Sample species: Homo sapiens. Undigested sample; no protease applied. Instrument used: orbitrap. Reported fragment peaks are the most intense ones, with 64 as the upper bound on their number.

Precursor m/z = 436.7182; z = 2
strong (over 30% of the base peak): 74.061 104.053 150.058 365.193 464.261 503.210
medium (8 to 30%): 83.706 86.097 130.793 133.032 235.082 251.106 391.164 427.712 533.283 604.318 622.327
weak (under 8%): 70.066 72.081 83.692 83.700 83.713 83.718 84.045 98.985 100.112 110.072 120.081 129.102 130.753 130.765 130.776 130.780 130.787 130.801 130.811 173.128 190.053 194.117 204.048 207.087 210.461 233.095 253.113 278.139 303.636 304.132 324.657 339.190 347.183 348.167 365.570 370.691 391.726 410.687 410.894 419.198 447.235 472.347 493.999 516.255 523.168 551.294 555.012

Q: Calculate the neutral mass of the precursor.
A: Applying (m/z − 1.00728) × 2 yields 871.422 Da.

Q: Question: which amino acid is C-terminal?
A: It is methionine (M).

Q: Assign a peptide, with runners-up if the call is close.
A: NHLVSATM
Certainty: 0.99

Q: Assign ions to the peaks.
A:
150.058,y_1 +M
251.106,y_2 +T
365.193,b_3 +NHL
464.261,b_4 +V
551.294,b_5 +S
622.327,b_6 +A
233.095,y_2-H2O
304.132,y_3-H2O
391.164,y_4-H2O
370.691,y_7-H2O++
235.082,b_2-NH3
347.183,b_3-H2O
348.167,b_3-NH3
447.235,b_4-NH3
533.283,b_5-H2O
604.318,b_6-H2O
427.712,p-H2O++
72.081,immonium V
74.061,immonium T
86.097,immonium L/I
104.053,immonium M
110.072,immonium H

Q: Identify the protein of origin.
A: Tubulin beta-3 chain (TUBB3, Q13509), residues 226 to 233; number of other genes with the same peptide: 8.